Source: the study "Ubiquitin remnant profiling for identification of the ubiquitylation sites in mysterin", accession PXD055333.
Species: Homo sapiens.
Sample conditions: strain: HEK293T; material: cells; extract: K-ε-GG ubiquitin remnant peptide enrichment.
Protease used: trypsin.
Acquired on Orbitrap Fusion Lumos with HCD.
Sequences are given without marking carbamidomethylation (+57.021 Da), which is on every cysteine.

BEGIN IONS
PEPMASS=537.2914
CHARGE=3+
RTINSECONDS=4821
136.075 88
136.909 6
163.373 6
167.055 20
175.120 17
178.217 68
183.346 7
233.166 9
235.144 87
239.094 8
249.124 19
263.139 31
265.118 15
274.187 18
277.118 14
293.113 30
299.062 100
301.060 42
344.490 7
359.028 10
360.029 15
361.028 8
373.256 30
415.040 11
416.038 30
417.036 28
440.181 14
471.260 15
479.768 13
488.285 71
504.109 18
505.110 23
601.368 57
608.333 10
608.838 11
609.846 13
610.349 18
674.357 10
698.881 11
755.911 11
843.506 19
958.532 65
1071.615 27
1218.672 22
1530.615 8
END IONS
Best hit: VYEFLDK[GG]LDVVR
ID confidence: 99%
Chemical formula: C74H116N18O22
Precursor error: +0.8 ppm
Share of listed intensity explained: 61%
Bond coverage: 11 of 11
Organism: Homo sapiens
Annotation:
136.075,imm(Y)
175.120,y1
235.144,a2
249.124,internal EF-CO
263.139,b2
265.118,internal YE-CO
274.187,y2
277.118,internal EF
293.113,internal YE
373.256,y3
440.181,internal YEF
471.260,y4-NH3
479.768,y7 2+
488.285,y4
601.368,y5
609.846,y9 2+
610.349,y9 2+ 13C
674.357,y10 2+
755.911,y11 2+
843.506,y6
958.532,y7
1071.615,y8
1218.672,y9